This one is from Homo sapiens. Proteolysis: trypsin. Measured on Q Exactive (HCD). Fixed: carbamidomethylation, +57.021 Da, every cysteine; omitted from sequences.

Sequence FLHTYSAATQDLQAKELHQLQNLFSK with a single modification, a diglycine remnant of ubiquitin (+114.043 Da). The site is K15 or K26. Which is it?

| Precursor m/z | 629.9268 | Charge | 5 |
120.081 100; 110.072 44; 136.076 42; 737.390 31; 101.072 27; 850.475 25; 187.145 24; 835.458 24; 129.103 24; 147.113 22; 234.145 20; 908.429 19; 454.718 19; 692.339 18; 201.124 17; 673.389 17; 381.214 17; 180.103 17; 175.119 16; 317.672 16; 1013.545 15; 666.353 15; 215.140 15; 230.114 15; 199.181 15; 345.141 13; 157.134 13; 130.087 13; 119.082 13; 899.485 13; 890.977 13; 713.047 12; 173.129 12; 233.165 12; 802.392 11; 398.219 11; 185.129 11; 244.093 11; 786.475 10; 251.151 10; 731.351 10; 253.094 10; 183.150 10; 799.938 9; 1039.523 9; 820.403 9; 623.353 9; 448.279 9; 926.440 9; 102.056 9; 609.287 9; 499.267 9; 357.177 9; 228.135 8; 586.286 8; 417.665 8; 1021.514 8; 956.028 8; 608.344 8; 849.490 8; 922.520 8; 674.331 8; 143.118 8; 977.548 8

So it is K15: FLHTYSAATQDLQAK[+114.0429]ELHQLQNLFSK. Take y1 at 147.113, y2 at 234.145 and y3 at 381.214: this evidence fits K15 and not K26.

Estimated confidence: confident
Annotation:
m/z 147.113: y1
m/z 234.145: y2
m/z 381.214: y3
m/z 608.344: y5
m/z 849.490: y7
m/z 977.548: y8
m/z 799.938: y12²⁺
m/z 835.458: y13²⁺
m/z 899.485: y14²⁺
m/z 956.028: y15²⁺
m/z 1013.545: y16²⁺
m/z 398.219: b3
m/z 499.267: b4
m/z 820.403: b7
m/z 129.103: y1-H2O
m/z 130.087: y1-NH3
m/z 890.977: y14-NH3²⁺
m/z 731.351: b6-H2O
m/z 802.392: b7-H2O
m/z 609.287: b11-H2O²⁺
m/z 233.165: a2
m/z 228.135: internal-NL
m/z 230.114: internal-TQ
m/z 244.093: internal-QD
m/z 251.151: internal-LH
m/z 345.141: internal-TQD
m/z 357.177: internal-QDL
m/z 101.072: immonium Q
m/z 102.056: immonium E
m/z 110.072: immonium H
m/z 120.081: immonium F
m/z 136.076: immonium Y